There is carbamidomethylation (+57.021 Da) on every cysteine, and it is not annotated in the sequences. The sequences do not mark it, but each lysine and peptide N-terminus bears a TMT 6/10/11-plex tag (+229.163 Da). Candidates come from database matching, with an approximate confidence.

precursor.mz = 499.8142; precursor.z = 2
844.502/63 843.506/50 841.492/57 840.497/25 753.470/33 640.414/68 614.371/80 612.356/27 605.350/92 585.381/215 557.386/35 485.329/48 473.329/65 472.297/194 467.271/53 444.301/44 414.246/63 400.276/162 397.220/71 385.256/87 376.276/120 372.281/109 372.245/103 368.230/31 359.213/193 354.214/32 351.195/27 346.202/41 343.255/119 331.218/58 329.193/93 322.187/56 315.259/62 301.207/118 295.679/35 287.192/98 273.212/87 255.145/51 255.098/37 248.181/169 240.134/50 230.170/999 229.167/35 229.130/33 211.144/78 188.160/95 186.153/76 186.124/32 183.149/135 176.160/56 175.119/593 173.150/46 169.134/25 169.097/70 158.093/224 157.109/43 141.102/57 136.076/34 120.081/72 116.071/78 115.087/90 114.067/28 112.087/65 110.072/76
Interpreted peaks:
230.170: intact tag
175.119: y1
158.093: y1-NH3
585.381: b3
472.297: b2
359.213: b1
397.220: y4-NH3
640.414: y6
112.087: immonium R-NH3
414.246: y4
331.218: a1
240.134: PAA internal
444.301: a2
157.109: y1-H2O
557.386: a3
229.130: y2-NH3
753.470: b5
Assignment: ELLPAAR (prob. 0.95)
Modifications: only the fixed ones
Chemical formula: C42[13C]4H80N11[15N]O12
Theoretical neutral mass: 997.6123 Da
Precursor mass error: +1.5 ppm
Explained intensity: 48%
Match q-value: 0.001

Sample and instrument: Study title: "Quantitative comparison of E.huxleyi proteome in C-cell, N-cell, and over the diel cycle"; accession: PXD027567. The origin of the sample is Emiliania huxleyi. Proteins were cut into peptides with trypsin. MS/MS on Q Exactive HF, fragmentation by HCD.